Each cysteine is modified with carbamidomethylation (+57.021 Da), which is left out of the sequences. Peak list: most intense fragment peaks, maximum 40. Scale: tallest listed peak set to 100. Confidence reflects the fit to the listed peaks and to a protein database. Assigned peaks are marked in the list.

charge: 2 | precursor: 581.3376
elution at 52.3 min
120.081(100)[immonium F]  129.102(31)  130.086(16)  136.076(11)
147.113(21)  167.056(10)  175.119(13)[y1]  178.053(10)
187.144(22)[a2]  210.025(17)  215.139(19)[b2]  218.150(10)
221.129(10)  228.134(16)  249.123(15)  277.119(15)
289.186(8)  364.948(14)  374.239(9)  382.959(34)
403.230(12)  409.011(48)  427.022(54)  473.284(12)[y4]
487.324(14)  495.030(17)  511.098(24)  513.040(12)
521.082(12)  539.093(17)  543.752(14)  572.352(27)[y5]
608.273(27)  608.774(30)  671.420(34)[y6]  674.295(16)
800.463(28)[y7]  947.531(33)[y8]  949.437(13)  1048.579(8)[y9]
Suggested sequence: LTFEVVNLAR
How sure: confident, 99%
PTMs: none | Monoisotopic mass: 1160.6554 Da | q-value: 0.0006 | Organism: Homo sapiens | Observed mass: 1160.661 Da

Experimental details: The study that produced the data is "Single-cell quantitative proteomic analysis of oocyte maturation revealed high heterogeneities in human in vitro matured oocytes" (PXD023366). Sample: Homo sapiens. Experimental condition: material: oocyte (single cell); time: metaphase II; treatment: in vivo maturation. The proteins underwent trypsin digestion. Acquisition details: instrument Q Exactive HF, fragmentation HCD.